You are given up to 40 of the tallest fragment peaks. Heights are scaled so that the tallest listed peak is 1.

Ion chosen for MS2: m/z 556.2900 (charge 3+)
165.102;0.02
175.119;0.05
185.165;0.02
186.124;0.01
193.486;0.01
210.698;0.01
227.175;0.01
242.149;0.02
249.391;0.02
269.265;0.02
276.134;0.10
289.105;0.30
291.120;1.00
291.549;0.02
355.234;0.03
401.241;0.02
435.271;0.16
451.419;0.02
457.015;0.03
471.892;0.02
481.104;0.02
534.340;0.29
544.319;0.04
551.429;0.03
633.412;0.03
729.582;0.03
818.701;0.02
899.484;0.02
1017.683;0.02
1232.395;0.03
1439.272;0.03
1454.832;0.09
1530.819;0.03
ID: FQSVESGANNVVFIR
Confidence: strong, 90%
PTMs: none
Precursor error: +0.4 ppm
Explained intensity: 25%
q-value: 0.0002
Protein match: THUMP domain-containing protein 1 (Thumpd1, Q99J36)
Residues: 117-131
Protein's organism: Mus musculus
Matched peaks: 175.119 -> y1+ | 276.134 -> b2+ | 435.271 -> y3+ | 534.340 -> y4+ | 633.412 -> y5+

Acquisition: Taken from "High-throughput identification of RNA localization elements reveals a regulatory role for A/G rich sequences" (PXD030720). Organism of origin: Mus musculus. Conditions of this sample: material: RNA pull-down eluate from differentiated neuronal cell lysate; extract: desthiobiotinylated RNA affinity purification. Digestion: trypsin. The peptides were measured on Q Exactive HF. Processing: isotope clusters collapsed and converted to charge 1; other peaks left as measured.